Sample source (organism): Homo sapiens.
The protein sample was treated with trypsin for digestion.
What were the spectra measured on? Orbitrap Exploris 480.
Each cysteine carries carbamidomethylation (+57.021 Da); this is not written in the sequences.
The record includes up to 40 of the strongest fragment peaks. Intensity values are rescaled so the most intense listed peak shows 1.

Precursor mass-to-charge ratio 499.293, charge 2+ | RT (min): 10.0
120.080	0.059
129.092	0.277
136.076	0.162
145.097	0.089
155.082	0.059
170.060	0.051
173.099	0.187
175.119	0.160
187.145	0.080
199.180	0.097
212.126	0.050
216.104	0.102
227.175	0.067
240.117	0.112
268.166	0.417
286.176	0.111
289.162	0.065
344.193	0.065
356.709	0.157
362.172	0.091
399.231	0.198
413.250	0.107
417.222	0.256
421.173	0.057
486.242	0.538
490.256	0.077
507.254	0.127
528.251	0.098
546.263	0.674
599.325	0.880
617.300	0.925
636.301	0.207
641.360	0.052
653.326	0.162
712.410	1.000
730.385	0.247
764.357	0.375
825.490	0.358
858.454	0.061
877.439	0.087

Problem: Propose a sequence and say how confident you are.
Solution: ATILISHSR [very strong]

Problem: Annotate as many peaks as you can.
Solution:
- a2, 145.097
- b2-H2O, 155.082
- y1, 175.119
- int(IL-CO), 199.180
- int(IL), 227.175
- b3-H2O, 268.166
- b3, 286.176
- y6++, 356.709
- y7++, 413.250
- y4, 486.242
- y5, 599.325
- y6, 712.410
- y7, 825.490